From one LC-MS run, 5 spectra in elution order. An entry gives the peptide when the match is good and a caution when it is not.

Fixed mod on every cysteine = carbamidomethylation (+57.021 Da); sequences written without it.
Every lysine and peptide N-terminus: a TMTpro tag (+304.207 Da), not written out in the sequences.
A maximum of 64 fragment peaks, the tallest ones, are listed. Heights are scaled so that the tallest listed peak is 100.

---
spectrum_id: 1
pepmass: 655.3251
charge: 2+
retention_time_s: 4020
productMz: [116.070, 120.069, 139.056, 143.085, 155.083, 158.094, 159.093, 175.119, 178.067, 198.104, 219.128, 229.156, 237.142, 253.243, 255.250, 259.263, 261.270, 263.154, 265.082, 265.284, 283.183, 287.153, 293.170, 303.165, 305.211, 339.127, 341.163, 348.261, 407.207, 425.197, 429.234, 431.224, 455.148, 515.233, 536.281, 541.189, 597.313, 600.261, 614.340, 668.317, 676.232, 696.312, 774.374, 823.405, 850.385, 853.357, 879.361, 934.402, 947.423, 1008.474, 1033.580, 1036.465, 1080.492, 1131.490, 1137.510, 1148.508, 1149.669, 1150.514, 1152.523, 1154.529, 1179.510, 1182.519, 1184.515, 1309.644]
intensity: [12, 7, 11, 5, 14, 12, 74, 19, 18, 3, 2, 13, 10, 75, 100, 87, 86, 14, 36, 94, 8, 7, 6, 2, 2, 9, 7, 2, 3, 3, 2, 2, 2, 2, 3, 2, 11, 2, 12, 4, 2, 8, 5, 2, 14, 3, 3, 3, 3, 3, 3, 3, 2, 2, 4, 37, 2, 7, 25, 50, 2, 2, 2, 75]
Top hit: ACCPGWVR - highly likely
Peak identities: 1309.644 precursor | 159.093 immonium W | 175.119 y1 | 850.385 b5 | 158.094 y1-NH3 | 614.340 y5 | 597.313 y5-NH3 | 696.312 b3 | 774.374 y6 | 668.317 a3 | 1036.465 b6 | 934.402 y7 | 536.281 b2 | 1008.474 a6

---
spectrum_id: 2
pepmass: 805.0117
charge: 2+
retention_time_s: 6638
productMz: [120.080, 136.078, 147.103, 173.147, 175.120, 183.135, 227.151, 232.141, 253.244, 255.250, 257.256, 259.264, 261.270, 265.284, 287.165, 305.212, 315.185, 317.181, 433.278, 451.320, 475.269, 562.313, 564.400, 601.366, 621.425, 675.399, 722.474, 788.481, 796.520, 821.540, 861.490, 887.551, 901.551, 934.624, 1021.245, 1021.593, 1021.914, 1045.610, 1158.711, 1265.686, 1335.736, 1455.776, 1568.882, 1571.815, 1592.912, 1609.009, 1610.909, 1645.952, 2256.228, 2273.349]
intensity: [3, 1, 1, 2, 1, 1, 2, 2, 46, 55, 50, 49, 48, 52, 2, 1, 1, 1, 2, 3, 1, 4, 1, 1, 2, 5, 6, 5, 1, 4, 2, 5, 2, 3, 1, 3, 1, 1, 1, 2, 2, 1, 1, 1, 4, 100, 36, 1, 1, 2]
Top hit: QEILVTGIK - highly likely
Peak identities: 1609.009 precursor | 722.474 y4 | 887.551 b5 | 788.481 b4 | 675.399 b3 | 562.313 b2 | 821.540 y5 | 451.320 y1 | 934.624 y6 | 433.278 b1 | 621.425 y3 | 1045.610 b7 | 1158.711 b8 | 305.212 cleaved tag | 564.400 y2

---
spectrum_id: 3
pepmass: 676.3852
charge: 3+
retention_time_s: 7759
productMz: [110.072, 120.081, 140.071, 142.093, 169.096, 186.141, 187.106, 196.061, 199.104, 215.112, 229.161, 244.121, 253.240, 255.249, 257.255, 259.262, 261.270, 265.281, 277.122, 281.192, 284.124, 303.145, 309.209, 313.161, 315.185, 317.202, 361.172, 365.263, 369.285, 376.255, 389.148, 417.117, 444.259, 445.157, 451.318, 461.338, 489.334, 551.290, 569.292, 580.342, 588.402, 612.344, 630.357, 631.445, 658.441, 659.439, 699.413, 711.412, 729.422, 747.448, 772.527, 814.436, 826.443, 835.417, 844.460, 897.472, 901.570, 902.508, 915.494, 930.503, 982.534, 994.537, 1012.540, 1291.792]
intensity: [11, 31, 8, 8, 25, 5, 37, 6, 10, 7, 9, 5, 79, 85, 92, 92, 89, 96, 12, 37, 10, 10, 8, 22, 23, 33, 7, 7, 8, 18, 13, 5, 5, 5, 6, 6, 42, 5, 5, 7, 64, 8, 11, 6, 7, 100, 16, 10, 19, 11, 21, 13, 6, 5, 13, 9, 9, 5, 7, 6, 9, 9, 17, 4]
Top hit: AIVAIENPADVSVIS(-h2o)SR - about even; or AIVAIENPADVSVISS(-h2o)R - about even
Peak identities under the best match: 659.439 b4 | 588.402 b3 | 489.334 b2 | 313.161 y3-H2O | 772.527 b5 | 729.422 y7 | 376.255 b1 | 1012.540 y10 | 844.460 y8 | 630.357 y6 | 284.124 int. PAD | 711.412 y7-H2O | 901.570 b6 | 897.472 y9-H2O | 994.537 y10-H2O | 612.344 y6-H2O | 915.494 y9 | 631.445 a4 | 826.443 y16^2 | 461.338 a2 | 569.292 int. PADVSV | 444.259 y4

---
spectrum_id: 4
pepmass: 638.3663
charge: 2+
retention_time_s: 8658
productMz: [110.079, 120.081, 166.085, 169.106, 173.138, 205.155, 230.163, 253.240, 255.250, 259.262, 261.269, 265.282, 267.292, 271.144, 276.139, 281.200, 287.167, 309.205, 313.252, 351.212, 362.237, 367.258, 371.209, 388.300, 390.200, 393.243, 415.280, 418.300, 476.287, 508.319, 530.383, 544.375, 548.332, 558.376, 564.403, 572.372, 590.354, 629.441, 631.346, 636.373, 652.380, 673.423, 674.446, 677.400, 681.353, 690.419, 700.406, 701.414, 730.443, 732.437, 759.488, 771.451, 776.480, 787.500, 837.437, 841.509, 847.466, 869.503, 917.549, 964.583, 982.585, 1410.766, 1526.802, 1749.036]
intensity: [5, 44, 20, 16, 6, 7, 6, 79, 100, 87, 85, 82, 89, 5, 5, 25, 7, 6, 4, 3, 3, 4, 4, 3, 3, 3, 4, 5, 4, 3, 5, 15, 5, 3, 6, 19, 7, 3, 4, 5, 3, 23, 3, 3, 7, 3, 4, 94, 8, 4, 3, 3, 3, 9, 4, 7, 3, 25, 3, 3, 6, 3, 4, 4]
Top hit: GPLEPALQF - almost certain
Peak identities: 701.414 b4 | 120.081 immonium F | 869.503 b6 | 673.423 a4 | 166.085 y1 | 572.372 b3 | 544.375 a3 | 841.509 a6 | 982.585 b7 | 964.583 b7-H2O | 362.237 b1 | 390.200 y3-NH3

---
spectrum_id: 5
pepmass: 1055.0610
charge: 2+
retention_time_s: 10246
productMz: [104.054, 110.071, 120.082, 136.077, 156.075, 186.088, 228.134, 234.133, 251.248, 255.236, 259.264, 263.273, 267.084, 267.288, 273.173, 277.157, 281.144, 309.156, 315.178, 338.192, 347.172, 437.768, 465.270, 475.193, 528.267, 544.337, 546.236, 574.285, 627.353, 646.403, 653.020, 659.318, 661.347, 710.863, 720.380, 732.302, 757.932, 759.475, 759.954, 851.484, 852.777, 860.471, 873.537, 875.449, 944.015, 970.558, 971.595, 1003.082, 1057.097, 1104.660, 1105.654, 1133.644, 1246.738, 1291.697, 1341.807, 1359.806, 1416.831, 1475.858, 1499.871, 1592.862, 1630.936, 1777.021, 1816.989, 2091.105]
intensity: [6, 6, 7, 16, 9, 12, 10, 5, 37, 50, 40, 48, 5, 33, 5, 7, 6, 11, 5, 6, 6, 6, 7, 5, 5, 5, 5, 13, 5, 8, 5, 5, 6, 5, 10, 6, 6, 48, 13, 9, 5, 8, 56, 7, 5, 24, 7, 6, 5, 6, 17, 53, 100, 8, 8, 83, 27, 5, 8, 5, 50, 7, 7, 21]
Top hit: VIEINPYLLGTMAGGAAD - more likely than not
Peak identities: 1246.738 b8 | 1359.806 b9 | 873.537 b5 | 1133.644 b7 | 1630.936 b12-H2O | 759.475 b4 | 1416.831 b10 | 1105.654 a7 | 136.077 immonium Y | 186.088 int. AGG | 228.134 int. IN | 646.403 b3 | 1499.871 b11-H2O | 1341.807 b9-H2O | 1816.989 b15-NH3 | 732.302 y9-H2O | 104.054 immonium M

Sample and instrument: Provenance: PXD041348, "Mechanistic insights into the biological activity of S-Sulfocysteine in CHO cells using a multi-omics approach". Sample origin: Cricetulus griseus. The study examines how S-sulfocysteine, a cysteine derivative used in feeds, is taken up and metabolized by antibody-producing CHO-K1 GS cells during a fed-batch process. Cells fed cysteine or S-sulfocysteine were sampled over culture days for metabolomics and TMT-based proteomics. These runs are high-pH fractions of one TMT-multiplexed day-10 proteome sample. Digested with trypsin. The mass spectrometer was timsTOF Pro.